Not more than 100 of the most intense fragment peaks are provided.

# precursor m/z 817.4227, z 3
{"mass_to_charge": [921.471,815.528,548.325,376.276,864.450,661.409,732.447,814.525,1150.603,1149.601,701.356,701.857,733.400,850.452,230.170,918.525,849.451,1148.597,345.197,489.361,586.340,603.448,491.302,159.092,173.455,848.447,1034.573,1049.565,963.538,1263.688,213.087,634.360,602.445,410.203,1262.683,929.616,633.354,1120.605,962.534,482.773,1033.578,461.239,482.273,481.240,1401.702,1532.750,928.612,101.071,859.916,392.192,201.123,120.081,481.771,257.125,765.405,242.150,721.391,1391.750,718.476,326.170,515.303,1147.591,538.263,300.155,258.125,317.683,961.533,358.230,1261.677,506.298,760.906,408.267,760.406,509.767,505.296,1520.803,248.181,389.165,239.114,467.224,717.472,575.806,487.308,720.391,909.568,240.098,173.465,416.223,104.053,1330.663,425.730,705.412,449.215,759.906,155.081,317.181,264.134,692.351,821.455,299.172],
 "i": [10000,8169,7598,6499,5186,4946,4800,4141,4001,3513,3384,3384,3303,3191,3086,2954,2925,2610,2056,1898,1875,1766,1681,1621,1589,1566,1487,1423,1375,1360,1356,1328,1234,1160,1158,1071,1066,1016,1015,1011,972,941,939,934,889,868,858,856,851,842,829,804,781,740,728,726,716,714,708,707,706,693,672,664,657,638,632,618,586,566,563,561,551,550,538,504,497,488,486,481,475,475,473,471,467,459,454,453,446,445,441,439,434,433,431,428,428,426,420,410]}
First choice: [TMT6plex]-N[Deamidated]GIAFMGPPSQAMWALGDK[TMT6plex]
Confidence: 0.99
Modifications: a TMT 6/10/11-plex tag on the N-terminus, deamidation on N1 and a TMT 6/10/11-plex tag on K19; Chemical formula: C105[13C]8H174N24[15N]2O30S2; Calculated monoisotopic mass: 2449.2540 Da; Cleavages seen: 13 of 18; Order taken from the database: G2-I3, F5-M6, P8-Q11
Identified fragments: b_7 at 921.47 | y_3 at 548.33 | y_1 at 376.28 | b_6 at 864.45 | y_4 at 661.41 | y_5 at 732.45 | tag ion at 230.17 | y_6 at 918.53 | b_1 at 345.20 | b_4 at 586.34 | y_2 at 491.30 | immonium W at 159.09 | y_7 at 1049.57 | internal PPSQ at 410.20 | y_8 at 1120.61 | internal PPSQA at 481.24 | b_12 at 1401.70 | b_13 at 1532.75 | immonium Q at 101.07 | immonium F at 120.08 | y_12 2+ at 765.41 | internal GIA at 242.15 | b_3 at 515.30 | internal AMW at 389.17 | a_3 at 487.31 | immonium M at 104.05 | b_11 at 1330.66

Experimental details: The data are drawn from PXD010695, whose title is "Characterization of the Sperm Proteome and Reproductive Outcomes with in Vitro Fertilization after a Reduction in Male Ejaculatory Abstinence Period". Species of origin: Homo sapiens. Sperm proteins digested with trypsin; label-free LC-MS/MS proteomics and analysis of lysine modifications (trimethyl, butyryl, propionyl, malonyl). The sample: material: sperm from semen; clinical group: normal. The peptides come from proteins digested with trypsin. Fragment spectra were generated by HCD and measured on Orbitrap Fusion.